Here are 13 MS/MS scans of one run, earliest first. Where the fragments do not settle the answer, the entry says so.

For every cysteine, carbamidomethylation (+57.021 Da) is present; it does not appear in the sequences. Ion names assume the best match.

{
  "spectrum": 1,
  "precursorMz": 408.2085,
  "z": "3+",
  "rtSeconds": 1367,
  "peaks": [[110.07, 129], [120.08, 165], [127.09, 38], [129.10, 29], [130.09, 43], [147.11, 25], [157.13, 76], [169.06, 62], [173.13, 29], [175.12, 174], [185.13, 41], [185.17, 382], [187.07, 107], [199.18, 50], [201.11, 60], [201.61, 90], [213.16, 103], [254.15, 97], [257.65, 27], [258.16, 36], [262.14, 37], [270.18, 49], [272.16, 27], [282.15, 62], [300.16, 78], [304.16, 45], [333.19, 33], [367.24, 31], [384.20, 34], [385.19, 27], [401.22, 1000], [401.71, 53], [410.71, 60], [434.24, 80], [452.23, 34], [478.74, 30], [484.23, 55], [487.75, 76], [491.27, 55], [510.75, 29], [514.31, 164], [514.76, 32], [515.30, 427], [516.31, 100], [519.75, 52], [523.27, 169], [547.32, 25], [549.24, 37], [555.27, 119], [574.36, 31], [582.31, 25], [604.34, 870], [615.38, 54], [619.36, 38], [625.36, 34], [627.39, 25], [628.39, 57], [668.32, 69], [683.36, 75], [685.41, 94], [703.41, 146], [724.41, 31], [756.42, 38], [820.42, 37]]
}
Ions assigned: 175.12 (y1+ +R); 582.31 (y4+ +LFM[+15.9949]); 683.36 (y5+ +T); 820.42 (y6+ +H); 410.71 (y6++); 484.23 (y7++ +M[+15.9949]); 519.75 (y8++ +A); 555.27 (y9++ +A); 185.13 (b2+ +LA); 258.16 (y2-CH4SO+); 619.36 (y5-CH4SO+); 756.42 (y6-CH4SO+); 401.71 (y6-H2O++); 452.23 (y7-CH4SO++); 487.75 (y8-CH4SO++); 510.75 (y8-H2O++); 523.27 (y9-CH4SO++); 385.19 (b4-H2O+); 157.13 (a2+); 110.07 (imm(H)); 120.08 (imm(F))
Leading candidate: LAAM[+15.9949]HTLFM[+15.9949]R - firm
Further peaks fit a co-eluting peptide: LVGLTGTR [z=2] - 213.16 (b2+); 270.18 (b3+); 333.19 (y3+); 434.24 (y4+); 604.34 (y6+); 703.41 (y7+)

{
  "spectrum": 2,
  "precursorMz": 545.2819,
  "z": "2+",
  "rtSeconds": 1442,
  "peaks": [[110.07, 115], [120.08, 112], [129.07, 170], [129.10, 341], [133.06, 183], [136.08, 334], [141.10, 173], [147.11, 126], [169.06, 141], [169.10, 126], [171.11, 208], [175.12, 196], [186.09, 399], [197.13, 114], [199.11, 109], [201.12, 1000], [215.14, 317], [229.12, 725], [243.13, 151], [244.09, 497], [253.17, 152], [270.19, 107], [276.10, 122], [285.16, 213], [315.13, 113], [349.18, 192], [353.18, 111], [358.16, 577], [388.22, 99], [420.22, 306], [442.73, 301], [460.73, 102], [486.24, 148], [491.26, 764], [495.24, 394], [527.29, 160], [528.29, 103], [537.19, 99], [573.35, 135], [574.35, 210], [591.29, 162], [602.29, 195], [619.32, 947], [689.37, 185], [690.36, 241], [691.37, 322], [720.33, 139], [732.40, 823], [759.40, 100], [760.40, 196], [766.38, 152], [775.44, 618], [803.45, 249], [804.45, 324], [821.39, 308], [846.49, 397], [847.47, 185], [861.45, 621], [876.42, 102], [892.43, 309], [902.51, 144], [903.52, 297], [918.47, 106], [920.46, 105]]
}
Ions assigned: 175.12 (y1+ +R); 349.18 (y3+ +SS); 420.22 (y4+ +A); 491.26 (y5+ +A); 619.32 (y6+ +Q); 732.40 (y7+ +L); 861.45 (y8+ +E); 229.12 (b2+ +DL); 358.16 (b3+ +E); 602.29 (y6-NH3+); 201.12 (a2+)
Leading candidate: DLELQAASSR - firm

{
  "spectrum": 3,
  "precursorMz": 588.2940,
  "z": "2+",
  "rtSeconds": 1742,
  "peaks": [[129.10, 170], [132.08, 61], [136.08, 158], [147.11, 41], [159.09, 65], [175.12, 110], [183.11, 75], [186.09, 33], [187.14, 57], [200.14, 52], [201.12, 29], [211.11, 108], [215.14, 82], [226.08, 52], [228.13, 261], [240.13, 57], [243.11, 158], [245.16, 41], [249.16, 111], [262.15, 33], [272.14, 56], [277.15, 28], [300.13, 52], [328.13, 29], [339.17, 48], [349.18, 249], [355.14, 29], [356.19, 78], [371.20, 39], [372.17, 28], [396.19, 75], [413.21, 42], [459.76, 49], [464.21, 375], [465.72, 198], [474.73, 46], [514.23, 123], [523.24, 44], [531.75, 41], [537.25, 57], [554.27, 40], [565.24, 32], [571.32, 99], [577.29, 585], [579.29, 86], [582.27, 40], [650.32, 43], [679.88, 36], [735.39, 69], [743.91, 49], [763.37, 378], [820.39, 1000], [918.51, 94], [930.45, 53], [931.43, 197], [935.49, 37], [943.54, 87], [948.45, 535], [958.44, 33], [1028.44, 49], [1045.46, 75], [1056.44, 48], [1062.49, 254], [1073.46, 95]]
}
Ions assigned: 175.12 (y1+ +R); 262.15 (y2+ +S); 349.18 (y3+ +S); 464.21 (y4+ +D); 577.29 (y5+ +L); 763.37 (y6+ +W); 820.39 (y7+ +G); 948.45 (y8+ +Q); 474.73 (y8++); 1062.49 (y9+ +N); 531.75 (y9++); 228.13 (b2+ +IN); 356.19 (b3+ +Q); 413.21 (b4+ +G); 930.45 (y8-H2O+); 931.43 (y8-NH3+); 465.72 (y8-H2O++); 1045.46 (y9-NH3+); 523.24 (y9-NH3++); 211.11 (b2-NH3+); 339.17 (b3-NH3+); 396.19 (b4-NH3+); 582.27 (b5-NH3+); 200.14 (a2+); 579.29 (parent-H2O++); 186.09 (int QG); 243.11 (int NQ); 300.13 (int NQG); 372.17 (int QGW); 159.09 (imm(W))
Leading candidate: INQGWLDSSR - firm

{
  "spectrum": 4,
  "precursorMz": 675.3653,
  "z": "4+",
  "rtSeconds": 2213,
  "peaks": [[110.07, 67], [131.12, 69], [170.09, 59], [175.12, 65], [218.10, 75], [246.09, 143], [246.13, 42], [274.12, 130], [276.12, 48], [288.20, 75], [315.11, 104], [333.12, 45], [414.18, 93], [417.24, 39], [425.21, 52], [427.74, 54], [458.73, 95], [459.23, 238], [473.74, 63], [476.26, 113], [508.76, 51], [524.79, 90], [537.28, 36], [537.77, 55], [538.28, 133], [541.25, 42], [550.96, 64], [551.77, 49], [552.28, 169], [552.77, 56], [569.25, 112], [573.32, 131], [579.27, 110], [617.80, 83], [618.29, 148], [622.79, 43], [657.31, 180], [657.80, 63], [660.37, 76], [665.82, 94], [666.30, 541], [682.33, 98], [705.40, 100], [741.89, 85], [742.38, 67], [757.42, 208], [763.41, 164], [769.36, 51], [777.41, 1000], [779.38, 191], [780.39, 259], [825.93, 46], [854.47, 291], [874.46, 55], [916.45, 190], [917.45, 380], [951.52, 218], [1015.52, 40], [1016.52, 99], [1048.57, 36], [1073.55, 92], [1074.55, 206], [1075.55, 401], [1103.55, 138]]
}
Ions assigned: 175.12 (y1+ +R); 288.20 (y2+ +I); 660.37 (y6+); 757.42 (y7+ +P); 854.47 (y8+ +P); 427.74 (y8++); 951.52 (y9+ +P); 476.26 (y9++); 1048.57 (y10+ +P); 524.79 (y10++); 573.32 (y11++ +P); 705.40 (b7+); 741.89 (b15++); 777.41 (b16++ +A); 825.93 (b17++ +P); 550.96 (b17+++); 874.46 (b18++ +P); 276.12 (int STS)
Leading candidate: SGPRPPLPPDRPSAGAPPPPPPSTSIR - good
Further peaks fit a co-eluting peptide: NMSVHLSPCFR [z=2] - 246.09 (b2+); 333.12 (b3+); 569.25 (b5+); 579.27 (y4+); 666.30 (y5+); 682.33 (b6+); 769.36 (b7+); 779.38 (y6+); 916.45 (y7+); 1015.52 (y8+)

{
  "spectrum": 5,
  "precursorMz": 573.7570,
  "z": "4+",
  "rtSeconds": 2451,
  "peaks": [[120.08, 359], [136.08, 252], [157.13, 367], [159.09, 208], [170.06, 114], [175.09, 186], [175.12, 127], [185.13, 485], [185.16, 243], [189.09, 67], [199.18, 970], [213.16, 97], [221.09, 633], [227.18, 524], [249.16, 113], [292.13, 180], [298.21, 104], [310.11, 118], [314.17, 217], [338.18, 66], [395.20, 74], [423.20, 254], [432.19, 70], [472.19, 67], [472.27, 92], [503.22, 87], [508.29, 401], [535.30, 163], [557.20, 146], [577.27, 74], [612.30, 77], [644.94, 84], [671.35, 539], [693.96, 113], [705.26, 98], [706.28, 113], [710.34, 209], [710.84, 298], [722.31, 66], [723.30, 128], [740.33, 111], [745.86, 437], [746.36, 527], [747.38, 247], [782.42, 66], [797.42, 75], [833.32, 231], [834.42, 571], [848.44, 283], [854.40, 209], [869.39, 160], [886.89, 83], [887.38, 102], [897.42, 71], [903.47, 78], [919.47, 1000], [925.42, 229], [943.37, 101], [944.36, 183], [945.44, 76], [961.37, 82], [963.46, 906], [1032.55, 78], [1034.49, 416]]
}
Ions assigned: 175.12 (y1+ +R); 943.37 (y7+); 472.19 (y7++); 886.89 (y14++); 644.94 (y15+++ +C); 693.96 (y16+++ +F); 213.16 (b2+ +LV); 185.16 (a2+); 120.08 (imm(F)); 136.08 (imm(Y)); 887.38 (y14++ isotope)
Leading candidate: LVFCTIDHEAYPDHMCQR - good
Further peaks fit a co-eluting peptide: LAEYYGLYR [z=2] - 185.13 (b2+); 314.17 (b3+); 338.18 (y2+); 508.29 (y4+); 671.35 (y5+); 834.42 (y6+); 963.46 (y7+); 1034.49 (y8+)

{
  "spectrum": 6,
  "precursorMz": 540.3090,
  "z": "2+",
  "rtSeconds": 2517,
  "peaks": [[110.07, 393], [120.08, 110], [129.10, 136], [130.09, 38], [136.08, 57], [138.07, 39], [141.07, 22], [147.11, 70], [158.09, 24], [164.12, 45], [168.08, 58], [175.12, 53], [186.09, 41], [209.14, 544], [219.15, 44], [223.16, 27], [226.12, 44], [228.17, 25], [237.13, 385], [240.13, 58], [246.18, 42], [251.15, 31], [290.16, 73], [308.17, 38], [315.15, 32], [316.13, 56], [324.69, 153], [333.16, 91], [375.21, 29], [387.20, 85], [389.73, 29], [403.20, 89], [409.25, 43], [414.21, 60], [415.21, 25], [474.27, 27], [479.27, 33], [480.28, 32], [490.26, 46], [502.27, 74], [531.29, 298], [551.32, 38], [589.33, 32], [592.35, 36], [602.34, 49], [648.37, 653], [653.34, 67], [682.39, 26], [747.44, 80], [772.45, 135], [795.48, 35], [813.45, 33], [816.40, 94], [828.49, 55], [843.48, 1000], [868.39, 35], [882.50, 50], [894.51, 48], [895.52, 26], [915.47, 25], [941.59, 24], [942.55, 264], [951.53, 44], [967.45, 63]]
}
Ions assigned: 175.12 (y1+ +R); 602.34 (y5+); 772.45 (y7+ +GL); 843.48 (y8+ +A); 942.55 (y9+ +V); 237.13 (b2+ +HV); 308.17 (b3+ +A); 158.09 (y1-NH3+); 290.16 (b3-H2O+); 209.14 (a2+); 315.15 (int WAG); 110.07 (imm(H))
Leading candidate: HVAGLWAGLR - firm
Further peaks fit a co-eluting peptide: QGFVPAAYVK [z=2] - 147.11 (y1+); 186.09 (b2+); 246.18 (y2+); 333.16 (b3+); 409.25 (y3+); 480.28 (y4+); 551.32 (y5+); 648.37 (y6+); 747.44 (y7+); 894.51 (y8+); 951.53 (y9+)

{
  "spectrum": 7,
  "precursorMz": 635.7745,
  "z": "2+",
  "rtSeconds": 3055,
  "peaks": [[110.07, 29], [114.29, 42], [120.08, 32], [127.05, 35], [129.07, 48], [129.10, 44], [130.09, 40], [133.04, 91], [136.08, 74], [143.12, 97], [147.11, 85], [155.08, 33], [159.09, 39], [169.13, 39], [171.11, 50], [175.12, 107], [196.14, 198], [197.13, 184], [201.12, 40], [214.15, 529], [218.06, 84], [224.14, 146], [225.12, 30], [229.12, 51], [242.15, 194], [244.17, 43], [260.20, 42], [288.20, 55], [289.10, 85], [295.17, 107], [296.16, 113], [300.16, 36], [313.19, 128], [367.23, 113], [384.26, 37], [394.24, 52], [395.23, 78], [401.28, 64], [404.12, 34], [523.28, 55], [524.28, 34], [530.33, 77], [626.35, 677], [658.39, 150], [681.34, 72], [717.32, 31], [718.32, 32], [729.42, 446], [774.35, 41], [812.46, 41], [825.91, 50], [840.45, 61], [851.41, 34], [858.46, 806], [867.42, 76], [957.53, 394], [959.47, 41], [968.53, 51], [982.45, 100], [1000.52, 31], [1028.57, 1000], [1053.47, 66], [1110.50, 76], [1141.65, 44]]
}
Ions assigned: 147.11 (y1+ +K); 260.20 (y2+ +I); 681.34 (y5+ +EEY); 867.42 (y6+ +W); 982.45 (y7+ +D); 1110.50 (y9+ +GA); 218.06 (b2+ +CG); 289.10 (b3+ +A); 404.12 (b4+ +D); 129.10 (y1-H2O+); 130.09 (y1-NH3+); 133.04 (a1+); 136.08 (imm(Y)); 159.09 (imm(W))
Leading candidate: CGADWEEYIK - good
Further peaks fit a co-eluting peptide: QIAVEAQEILR [z=2] - 175.12 (y1+); 242.15 (b2+); 288.20 (y2+); 313.19 (b3+); 401.28 (y3+); 530.33 (y4+); 658.39 (y5+); 729.42 (y6+); 858.46 (y7+); 957.53 (y8+); 1028.57 (y9+); 1141.65 (y10+)

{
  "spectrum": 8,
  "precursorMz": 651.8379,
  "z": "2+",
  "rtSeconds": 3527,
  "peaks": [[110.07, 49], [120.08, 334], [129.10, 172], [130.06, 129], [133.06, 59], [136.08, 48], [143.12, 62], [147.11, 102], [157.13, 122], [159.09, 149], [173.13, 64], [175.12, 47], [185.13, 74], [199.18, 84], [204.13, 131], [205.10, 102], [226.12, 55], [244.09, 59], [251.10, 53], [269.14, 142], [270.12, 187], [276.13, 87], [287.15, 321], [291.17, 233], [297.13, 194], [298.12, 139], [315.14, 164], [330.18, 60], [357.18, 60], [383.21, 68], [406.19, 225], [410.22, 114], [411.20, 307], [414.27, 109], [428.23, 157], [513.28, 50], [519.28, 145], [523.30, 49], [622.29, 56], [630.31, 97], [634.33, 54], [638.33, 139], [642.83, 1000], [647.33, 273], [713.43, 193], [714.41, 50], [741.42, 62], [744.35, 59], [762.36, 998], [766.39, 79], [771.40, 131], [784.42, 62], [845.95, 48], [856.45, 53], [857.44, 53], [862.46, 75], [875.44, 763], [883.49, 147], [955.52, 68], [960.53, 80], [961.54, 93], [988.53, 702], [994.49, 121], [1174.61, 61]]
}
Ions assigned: 147.11 (y1+ +K); 204.13 (y2+ +G); 291.17 (y3+ +S); 406.19 (y4+ +D); 519.28 (y5+ +I); 647.33 (y6+ +Q); 762.36 (y7+ +D); 875.44 (y8+ +I); 988.53 (y9+ +L); 1174.61 (y10+ +W); 315.14 (b2+ +QW); 428.23 (b3+ +L); 129.10 (y1-H2O+); 630.31 (y6-NH3+); 744.35 (y7-H2O+); 857.44 (y8-H2O+); 297.13 (b2-H2O+); 298.12 (b2-NH3+); 410.22 (b3-H2O+); 411.20 (b3-NH3+); 523.30 (b4-H2O+); 638.33 (b5-H2O+); 766.39 (b6-H2O+); 994.49 (b8-H2O+); 287.15 (a2+); 642.83 (parent-H2O++); 244.09 (int DQ); 357.18 (int IDQ); 159.09 (imm(W))
Leading candidate: QWLIDQIDSGK - firm

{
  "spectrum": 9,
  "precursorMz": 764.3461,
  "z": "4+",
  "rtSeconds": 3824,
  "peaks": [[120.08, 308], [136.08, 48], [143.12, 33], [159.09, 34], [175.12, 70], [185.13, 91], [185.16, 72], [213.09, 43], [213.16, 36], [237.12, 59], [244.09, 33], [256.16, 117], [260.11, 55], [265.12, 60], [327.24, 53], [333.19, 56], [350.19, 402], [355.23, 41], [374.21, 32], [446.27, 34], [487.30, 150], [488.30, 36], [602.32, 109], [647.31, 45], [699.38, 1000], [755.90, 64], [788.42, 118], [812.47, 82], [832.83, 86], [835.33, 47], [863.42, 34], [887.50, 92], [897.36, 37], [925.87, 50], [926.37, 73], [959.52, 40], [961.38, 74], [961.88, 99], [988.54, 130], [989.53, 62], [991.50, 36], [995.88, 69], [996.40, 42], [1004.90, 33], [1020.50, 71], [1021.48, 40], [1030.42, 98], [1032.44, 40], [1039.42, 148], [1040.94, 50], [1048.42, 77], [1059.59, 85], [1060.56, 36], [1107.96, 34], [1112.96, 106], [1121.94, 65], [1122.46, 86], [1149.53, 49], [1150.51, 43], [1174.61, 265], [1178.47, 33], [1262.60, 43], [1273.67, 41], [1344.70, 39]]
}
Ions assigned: 175.12 (y1+ +R); 374.21 (y3+ +AQ); 487.30 (y4+ +I); 602.32 (y5+ +D); 699.38 (y6+ +P); 350.19 (y6++); 812.47 (y7+ +L); 959.52 (y8+ +F); 260.11 (b3+ +GAM); 832.83 (b15++); 925.87 (b16++ +W); 961.38 (b17++ +A); 1004.90 (b18++ +S); 1048.42 (b19++ +S); 1121.94 (b20++ +F); 996.40 (b18-NH3++); 1039.42 (b19-H2O++); 1112.96 (b20-H2O++); 185.13 (int IA); 213.09 (int PD); 120.08 (imm(F)); 159.09 (imm(W)); 926.37 (b16++ isotope); 961.88 (b17++ isotope)
Leading candidate: GAMMGCSNPHPHCQVWASSFLPDIAQR - good

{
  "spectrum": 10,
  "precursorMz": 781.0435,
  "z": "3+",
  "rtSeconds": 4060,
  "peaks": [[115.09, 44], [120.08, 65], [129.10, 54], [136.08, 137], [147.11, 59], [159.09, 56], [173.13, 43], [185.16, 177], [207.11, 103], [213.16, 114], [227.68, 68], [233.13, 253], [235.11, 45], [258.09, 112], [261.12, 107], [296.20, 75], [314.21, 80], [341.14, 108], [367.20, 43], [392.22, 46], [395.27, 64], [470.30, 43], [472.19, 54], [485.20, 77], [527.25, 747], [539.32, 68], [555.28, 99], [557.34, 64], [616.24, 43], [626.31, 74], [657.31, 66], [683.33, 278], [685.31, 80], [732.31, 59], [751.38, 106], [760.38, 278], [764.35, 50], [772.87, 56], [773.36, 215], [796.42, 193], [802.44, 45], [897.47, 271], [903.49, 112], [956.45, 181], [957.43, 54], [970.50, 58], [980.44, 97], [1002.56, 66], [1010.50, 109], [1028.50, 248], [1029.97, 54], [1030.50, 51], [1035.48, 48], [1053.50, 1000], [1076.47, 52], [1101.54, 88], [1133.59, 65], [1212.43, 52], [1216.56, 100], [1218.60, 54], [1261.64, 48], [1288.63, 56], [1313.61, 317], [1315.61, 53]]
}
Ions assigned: 147.11 (y1+ +K); 392.22 (y4+ +GTS); 555.28 (y5+ +Y); 626.31 (y6+ +A); 683.33 (y7+ +G); 796.42 (y8+ +L); 956.45 (y9+ +C); 1053.50 (y10+ +P); 527.25 (y10++); 1216.56 (y11+ +Y); 1313.61 (y12+ +P); 657.31 (y12++); 213.16 (b2+ +IV); 314.21 (b3+ +T); 470.30 (b5+ +VG); 557.34 (b6+ +S); 897.47 (b10+); 1028.50 (b11+ +M); 1288.63 (b13+ +PY); 129.10 (y1-H2O+); 296.20 (b3-H2O+); 395.27 (b4-H2O+); 539.32 (b6-H2O+); 1010.50 (b11-H2O+); 185.16 (a2+); 207.11 (int AY-CO); 233.13 (int PY-CO); 235.11 (int AY); 258.09 (int PC); 261.12 (int PY); 341.14 (int PAGD); 136.08 (imm(Y))
Leading candidate: IVTVGSPAGDMPYPCLGAYGTSK - firm

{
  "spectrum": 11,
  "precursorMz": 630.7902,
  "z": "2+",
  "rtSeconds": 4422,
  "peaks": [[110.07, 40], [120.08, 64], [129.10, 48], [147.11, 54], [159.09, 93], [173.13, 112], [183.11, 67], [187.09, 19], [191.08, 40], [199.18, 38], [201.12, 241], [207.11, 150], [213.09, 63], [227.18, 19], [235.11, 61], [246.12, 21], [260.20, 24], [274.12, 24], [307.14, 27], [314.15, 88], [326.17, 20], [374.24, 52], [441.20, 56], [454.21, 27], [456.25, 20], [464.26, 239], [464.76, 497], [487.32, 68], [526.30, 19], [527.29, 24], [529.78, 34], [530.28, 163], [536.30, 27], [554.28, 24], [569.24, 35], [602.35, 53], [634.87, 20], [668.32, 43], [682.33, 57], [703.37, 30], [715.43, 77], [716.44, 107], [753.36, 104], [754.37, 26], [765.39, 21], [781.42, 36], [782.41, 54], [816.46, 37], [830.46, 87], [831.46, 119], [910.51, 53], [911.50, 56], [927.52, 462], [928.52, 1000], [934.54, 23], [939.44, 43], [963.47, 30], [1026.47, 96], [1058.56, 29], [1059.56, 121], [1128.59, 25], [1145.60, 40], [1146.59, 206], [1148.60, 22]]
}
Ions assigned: 147.11 (y1+ +K); 307.14 (y2+ +C); 454.21 (y3+ +F); 569.24 (y4+ +D); 682.33 (y5+ +L); 753.36 (y6+ +A); 939.44 (y7+ +W); 1026.47 (y8+ +S); 235.11 (b2+ +SF); 129.10 (y1-H2O+); 207.11 (a2+); 120.08 (imm(F)); 159.09 (imm(W))
Leading candidate: SFSWALDFCK - good

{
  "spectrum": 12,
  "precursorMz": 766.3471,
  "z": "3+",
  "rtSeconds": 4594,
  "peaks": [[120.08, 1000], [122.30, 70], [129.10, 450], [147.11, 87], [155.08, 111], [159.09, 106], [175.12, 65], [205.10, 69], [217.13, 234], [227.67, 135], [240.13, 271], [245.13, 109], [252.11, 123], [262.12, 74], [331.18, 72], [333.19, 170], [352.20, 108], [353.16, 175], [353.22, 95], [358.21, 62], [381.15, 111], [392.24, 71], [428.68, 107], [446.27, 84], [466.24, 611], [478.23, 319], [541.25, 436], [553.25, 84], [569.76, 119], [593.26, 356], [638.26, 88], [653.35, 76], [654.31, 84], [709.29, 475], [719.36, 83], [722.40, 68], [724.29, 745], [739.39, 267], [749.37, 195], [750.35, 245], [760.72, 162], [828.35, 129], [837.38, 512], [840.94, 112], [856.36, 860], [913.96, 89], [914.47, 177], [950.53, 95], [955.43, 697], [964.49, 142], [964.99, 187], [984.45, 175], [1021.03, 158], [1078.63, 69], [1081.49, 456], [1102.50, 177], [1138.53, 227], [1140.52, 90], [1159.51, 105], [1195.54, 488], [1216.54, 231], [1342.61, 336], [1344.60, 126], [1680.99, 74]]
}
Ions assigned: 175.12 (y1+ +R); 478.23 (y4+ +ESS); 593.26 (y5+ +D); 724.29 (y6+ +M); 837.38 (y7+ +L); 984.45 (y8+ +F); 1081.49 (y9+ +P); 541.25 (y9++); 1138.53 (y10+ +G); 569.76 (y10++); 1195.54 (y11+ +G); 1342.61 (y12+ +F); 381.15 (b4+); 638.26 (b7+ +AEG); 709.29 (b8+ +A); 856.36 (b9+ +F); 428.68 (b9++); 955.43 (b10+ +V); 1102.50 (b11+ +F); 1159.51 (b12+ +G); 1216.54 (b13+ +G); 245.13 (y2-NH3+); 331.18 (y3-H2O+); 353.16 (a4+); 155.08 (int GP); 205.10 (int FG); 262.12 (int FGG); 358.21 (int PFL); 120.08 (imm(F))
Leading candidate: ADHGAEGAFVFGGPFLMDESSR - firm

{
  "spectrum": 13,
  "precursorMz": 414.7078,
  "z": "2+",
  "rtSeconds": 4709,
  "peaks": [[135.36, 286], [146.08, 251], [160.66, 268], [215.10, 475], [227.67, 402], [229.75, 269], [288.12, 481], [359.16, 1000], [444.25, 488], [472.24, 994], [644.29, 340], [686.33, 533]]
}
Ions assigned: 288.12 (b3+ +SEA); 359.16 (b4+ +A)
Leading candidate: SEAAEPPK - tentative

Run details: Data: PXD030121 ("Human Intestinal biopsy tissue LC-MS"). The sample was prepared from Homo sapiens. Biopsy ground in liquid nitrogen, TCA/acetone precipitation, urea solubilisation, reduction/alkylation, trypsin digestion; EASY-nLC 1200 nanoflow LC, Orbitrap Exploris 480, label-free. Recorded for this sample: material: colon biopsy tissue; clinical group: severe ulcerative colitis; treatment: none (no infliximab history). The protease here was trypsin. Acquired on Orbitrap Exploris 480 with HCD.